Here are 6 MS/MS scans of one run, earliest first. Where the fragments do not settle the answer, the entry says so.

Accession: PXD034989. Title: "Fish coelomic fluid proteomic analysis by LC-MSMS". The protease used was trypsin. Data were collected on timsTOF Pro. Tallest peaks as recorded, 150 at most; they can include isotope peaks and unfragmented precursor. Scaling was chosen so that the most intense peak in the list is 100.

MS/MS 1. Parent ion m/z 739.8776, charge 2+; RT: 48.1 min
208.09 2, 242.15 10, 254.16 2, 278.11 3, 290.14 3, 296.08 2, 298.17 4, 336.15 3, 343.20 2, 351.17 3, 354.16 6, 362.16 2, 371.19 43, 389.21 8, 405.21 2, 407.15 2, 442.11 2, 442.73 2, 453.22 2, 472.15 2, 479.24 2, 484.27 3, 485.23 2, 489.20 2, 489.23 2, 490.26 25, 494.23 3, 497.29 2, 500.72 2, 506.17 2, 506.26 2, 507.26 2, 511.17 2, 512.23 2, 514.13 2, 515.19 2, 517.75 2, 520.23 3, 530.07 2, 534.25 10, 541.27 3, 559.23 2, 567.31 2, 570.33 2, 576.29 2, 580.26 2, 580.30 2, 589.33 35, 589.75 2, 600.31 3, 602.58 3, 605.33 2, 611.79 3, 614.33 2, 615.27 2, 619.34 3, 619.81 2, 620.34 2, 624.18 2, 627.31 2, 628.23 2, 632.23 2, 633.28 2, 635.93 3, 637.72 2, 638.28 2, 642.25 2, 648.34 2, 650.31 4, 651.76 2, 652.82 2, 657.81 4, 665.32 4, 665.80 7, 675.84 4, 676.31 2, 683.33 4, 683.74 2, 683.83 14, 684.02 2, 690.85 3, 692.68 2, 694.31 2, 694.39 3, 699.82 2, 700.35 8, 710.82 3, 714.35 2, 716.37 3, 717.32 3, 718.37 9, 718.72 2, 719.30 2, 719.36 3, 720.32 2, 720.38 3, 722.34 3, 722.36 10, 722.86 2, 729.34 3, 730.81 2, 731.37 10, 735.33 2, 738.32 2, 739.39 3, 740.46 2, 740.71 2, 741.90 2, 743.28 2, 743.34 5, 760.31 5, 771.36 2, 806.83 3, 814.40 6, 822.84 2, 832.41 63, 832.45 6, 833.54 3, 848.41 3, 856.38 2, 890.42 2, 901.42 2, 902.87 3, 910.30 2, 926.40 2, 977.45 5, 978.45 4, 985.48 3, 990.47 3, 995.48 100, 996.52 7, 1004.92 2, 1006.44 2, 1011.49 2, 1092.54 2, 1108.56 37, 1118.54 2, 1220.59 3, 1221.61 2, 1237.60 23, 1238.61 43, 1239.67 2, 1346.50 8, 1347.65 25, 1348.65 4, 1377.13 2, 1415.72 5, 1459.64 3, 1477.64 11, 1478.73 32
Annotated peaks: b2 at 242.15 | y2 at 290.14 | a3 at 343.20 | b3-NH3 at 354.16 | b3 at 371.19 | y3 at 389.21 | internal YNE at 407.15 | b4 at 484.27 | y8-H2O++ at 489.23 | y4 at 490.26 | internal QEIY at 534.25 | y5 at 589.33 | y11++ at 683.33 | y6-H2O at 700.35 | y6 at 718.37 | prec-NH3++ at 731.37 | y7-H2O at 814.40 | y7 at 832.41 | b7 at 890.42 | y8-H2O at 977.45 | y8-H2O isotope at 978.45 | y8 at 995.48 | y9 at 1108.56 | y10-NH3 at 1220.59 | y10 at 1237.60 | y11-H2O at 1347.65 | y11-H2O isotope at 1348.65 | prec at 1478.73
Peptide call: IQEIYNEVTVDR
Confidence: 0.99

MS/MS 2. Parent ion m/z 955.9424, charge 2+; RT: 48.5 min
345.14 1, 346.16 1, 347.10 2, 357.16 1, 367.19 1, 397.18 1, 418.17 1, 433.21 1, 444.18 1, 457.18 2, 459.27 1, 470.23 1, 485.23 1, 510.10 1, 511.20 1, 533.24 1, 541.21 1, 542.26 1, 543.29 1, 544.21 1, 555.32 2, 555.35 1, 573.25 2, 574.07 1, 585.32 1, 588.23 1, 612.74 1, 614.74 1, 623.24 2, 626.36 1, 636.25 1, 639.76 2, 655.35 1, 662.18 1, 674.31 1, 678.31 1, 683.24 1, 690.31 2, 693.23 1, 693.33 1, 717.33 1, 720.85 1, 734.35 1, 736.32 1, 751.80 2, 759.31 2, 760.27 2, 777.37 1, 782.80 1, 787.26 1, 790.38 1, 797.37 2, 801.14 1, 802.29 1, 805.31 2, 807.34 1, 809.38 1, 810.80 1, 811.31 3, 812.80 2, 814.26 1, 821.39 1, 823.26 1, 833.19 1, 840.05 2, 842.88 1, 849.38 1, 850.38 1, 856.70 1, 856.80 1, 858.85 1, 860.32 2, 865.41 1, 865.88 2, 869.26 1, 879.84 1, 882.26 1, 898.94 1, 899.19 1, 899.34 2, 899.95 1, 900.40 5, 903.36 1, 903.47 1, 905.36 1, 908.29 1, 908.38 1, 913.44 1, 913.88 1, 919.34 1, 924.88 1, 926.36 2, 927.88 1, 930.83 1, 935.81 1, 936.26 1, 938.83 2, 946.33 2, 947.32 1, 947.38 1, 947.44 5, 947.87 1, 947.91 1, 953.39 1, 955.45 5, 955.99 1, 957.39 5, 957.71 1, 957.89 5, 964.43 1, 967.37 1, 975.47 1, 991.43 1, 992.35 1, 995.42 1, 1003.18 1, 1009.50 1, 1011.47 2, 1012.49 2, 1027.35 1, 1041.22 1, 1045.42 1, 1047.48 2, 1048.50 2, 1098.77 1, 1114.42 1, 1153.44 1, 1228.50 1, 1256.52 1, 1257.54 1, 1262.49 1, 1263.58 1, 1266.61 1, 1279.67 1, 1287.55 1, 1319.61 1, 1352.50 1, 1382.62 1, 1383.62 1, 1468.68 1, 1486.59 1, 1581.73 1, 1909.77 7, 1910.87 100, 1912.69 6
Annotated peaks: y3 at 433.21 | b5 at 573.25 | y6 at 674.31 | b6 at 736.32 | y8 at 900.40 | prec-NH3++ at 947.44 | b8 at 1011.47 | y9 at 1047.48 | y13 at 1581.73 | prec at 1910.87
Peptide call: DITDQYKFPEGSPEER
Confidence: 0.90

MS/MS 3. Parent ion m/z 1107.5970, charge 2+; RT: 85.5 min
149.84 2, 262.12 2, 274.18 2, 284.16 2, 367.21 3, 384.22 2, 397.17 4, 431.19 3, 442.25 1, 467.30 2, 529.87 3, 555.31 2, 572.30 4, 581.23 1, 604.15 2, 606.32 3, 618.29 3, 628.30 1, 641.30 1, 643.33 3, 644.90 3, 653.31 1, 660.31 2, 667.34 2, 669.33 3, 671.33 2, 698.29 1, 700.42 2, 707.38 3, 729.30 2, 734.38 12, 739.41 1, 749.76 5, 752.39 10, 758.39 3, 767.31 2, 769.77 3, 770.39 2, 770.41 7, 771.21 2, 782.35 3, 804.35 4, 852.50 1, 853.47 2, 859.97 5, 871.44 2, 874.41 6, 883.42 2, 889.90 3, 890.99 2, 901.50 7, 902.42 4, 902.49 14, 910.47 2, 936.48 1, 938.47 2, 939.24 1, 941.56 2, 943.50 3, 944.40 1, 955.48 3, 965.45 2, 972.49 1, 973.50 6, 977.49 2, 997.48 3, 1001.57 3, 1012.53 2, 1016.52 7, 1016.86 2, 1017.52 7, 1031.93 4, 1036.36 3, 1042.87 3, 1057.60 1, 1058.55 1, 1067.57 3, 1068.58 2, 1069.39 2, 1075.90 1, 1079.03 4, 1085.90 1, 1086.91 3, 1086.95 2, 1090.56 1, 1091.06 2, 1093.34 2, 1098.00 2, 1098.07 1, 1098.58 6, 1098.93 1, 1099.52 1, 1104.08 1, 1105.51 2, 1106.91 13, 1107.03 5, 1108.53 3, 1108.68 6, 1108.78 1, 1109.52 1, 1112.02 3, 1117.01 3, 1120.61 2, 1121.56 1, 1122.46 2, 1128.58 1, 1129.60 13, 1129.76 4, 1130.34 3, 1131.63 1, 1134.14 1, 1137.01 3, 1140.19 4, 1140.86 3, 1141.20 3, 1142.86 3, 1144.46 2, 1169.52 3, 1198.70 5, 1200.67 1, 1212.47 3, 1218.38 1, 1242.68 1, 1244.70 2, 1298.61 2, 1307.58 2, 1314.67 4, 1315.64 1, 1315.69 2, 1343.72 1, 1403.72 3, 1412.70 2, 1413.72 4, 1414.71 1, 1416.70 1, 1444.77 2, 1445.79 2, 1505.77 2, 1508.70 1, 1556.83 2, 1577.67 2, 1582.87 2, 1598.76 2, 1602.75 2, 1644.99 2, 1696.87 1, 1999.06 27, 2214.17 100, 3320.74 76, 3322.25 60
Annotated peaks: y2 at 274.18 | b7-H2O at 653.31 | b7 at 671.33 | b8-H2O at 752.39 | b8 at 770.41 | b9 at 871.44 | y8 at 901.50 | b10-NH3 at 955.48 | b10 at 972.49 | y9 at 1016.52 | y9 isotope at 1017.52 | b11-H2O at 1067.57 | b11-H2O isotope at 1068.58 | prec-H2O++ at 1098.58 | y10 at 1129.60 | y11 at 1242.68 | y12 at 1343.72 | y13 at 1444.77 | b17 at 1696.87 | y19 at 1999.06 | prec at 2214.17
Peptide call: SQPVSATVTTLIDGPTQMIVR
Confidence: 0.90

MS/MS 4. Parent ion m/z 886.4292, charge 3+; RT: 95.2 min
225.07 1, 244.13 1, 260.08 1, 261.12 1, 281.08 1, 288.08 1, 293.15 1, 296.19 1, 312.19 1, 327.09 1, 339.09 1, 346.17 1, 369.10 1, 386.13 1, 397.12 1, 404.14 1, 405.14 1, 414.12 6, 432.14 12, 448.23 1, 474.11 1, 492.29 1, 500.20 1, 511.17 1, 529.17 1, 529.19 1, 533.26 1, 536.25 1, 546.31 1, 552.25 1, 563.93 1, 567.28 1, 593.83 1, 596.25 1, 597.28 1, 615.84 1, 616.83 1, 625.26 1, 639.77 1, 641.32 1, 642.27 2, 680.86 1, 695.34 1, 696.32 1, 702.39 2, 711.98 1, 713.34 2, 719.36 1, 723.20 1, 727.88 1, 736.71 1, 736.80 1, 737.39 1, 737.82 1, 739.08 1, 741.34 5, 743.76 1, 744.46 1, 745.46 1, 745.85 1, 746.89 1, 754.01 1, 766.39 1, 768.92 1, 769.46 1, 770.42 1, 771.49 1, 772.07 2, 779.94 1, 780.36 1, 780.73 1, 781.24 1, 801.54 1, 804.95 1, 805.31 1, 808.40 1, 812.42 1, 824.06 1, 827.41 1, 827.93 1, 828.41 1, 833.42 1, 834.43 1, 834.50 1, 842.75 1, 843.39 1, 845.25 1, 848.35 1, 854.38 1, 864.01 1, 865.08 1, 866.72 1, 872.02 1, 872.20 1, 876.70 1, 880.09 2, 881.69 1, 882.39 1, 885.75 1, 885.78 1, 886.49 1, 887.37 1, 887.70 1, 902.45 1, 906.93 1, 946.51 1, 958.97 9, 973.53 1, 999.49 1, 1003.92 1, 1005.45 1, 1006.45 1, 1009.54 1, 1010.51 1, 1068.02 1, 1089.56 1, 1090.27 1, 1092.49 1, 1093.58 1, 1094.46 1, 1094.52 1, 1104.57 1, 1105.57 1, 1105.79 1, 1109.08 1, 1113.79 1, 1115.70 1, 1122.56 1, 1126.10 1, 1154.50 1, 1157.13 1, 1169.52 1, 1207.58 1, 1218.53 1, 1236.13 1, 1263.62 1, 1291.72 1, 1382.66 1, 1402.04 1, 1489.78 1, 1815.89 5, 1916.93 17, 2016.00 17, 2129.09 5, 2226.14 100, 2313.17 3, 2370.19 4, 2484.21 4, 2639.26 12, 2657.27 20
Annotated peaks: a3 at 260.08 | b3 at 288.08 | b4-H2O at 327.09 | b5-H2O at 414.12 | b5 at 432.14 | b6-H2O at 511.17 | b6 at 529.19 | b7 at 642.27 | y7 at 702.39 | a8 at 713.34 | b8 at 741.34 | y9 at 946.51 | y17++ at 958.97 | y18-H2O++ at 999.49 | b10 at 1005.45 | b10 isotope at 1006.45 | y10 at 1093.58 | y20-H2O++ at 1104.57 | y16 at 1815.89 | y17 at 1916.93 | y18 at 2016.00 | y19 at 2129.09 | y20 at 2226.14 | y21 at 2313.17 | y22 at 2370.19 | prec at 2657.27
Peptide call: GDDGSPLVTYYGTTHFLMGVVGWGK
Confidence: 0.90

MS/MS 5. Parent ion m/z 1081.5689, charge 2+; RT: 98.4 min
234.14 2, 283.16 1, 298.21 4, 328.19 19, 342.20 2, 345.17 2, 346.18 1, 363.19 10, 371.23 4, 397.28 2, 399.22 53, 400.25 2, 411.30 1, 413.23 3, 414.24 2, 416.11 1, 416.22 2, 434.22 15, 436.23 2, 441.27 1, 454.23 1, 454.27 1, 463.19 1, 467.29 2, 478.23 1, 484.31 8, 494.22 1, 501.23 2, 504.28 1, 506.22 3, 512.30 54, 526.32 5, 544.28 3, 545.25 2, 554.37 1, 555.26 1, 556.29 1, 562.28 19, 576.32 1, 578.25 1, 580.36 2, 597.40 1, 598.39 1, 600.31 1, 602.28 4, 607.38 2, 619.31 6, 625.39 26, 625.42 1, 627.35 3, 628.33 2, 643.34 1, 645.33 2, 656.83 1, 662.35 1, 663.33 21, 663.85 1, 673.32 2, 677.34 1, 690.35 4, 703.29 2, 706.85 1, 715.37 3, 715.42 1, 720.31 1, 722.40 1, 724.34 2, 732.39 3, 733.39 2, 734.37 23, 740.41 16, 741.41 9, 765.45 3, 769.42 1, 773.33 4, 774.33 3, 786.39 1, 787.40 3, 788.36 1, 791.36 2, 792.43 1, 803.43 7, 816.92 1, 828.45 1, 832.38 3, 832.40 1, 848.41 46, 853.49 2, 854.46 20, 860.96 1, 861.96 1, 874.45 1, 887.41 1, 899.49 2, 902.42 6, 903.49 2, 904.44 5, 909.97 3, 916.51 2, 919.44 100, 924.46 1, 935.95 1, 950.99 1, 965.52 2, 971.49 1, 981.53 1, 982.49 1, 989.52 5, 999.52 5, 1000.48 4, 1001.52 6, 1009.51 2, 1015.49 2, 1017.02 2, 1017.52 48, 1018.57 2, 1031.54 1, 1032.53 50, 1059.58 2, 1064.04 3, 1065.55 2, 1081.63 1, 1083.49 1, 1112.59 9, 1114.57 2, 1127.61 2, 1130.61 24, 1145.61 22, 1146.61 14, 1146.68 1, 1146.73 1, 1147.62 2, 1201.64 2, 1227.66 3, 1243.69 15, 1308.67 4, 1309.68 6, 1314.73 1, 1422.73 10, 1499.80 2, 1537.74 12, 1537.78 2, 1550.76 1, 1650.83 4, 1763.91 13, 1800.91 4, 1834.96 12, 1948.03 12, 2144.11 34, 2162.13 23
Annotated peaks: y2 at 234.14 | internal LAL at 298.21 | b3 at 328.19 | internal LLD at 342.20 | y3 at 363.19 | a4 at 371.23 | internal VLAL at 397.28 | b4 at 399.22 | internal LALL at 411.30 | y4 at 434.22 | a5 at 484.31 | internal NYLI at 504.28 | internal LDNY at 506.22 | b5 at 512.30 | y5-NH3 at 545.25 | y5 at 562.28 | a6 at 597.40 | b6-H2O at 607.38 | b6 at 625.39 | y6 at 663.33 | b7-H2O at 722.40 | y7 at 734.37 | b7 at 740.41 | b7 isotope at 741.41 | y15-H2O++ at 816.92 | y8 at 848.41 | b8 at 854.46 | y9-NH3 at 902.42 | y9 at 919.44 | y18-H2O++ at 965.52 | a9 at 989.52 | b9-H2O at 999.52 | y10-NH3 at 1015.49 | b9 at 1017.52 | y10 at 1032.53 | b10-H2O at 1112.59 | y11-H2O at 1127.61 | b10 at 1130.61 | y11 at 1145.61 | y11 isotope at 1146.61 | y11 2nd isotope at 1147.62 | b11 at 1243.69 | y12 at 1308.67 | y12 isotope at 1309.68 | b12 at 1314.73 | y13 at 1422.73 | b14 at 1499.80 | y14 at 1537.74 | y15 at 1650.83 | y16 at 1763.91 | y17 at 1834.96 | y18 at 1948.03 | prec at 2162.13
Peptide call: DVLALLDNYLIANATQAESK
Confidence: 0.99

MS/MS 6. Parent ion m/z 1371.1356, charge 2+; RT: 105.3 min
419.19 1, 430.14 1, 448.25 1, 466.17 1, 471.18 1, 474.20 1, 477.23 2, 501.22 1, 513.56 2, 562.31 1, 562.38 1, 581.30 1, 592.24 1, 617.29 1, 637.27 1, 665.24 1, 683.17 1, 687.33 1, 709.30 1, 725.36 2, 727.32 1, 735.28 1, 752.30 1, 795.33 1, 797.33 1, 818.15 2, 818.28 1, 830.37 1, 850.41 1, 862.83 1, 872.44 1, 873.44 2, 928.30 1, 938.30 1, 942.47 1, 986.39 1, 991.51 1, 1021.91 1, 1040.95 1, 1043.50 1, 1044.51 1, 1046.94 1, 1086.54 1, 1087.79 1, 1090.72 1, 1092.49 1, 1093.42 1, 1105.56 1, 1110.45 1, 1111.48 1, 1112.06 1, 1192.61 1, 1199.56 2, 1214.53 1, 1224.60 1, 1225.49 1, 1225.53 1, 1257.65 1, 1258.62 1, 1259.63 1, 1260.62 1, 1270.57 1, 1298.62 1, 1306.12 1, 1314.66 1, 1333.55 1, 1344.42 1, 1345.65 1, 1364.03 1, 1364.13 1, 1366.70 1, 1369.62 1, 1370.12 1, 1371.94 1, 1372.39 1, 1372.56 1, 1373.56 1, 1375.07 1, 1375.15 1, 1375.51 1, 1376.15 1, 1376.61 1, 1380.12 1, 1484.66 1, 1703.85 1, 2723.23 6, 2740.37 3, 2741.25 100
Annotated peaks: y4 at 448.25 | b4 at 474.20 | y5 at 562.31 | b5 at 637.27 | y6 at 725.36 | b7 at 795.33 | y7 at 872.44 | y11 at 1257.65 | b13 at 1484.66 | y15 at 1703.85 | prec at 2741.25
Peptide call: AC(+57.02)IEYASENADFIGNTLFYNMIGK
Confidence: 0.60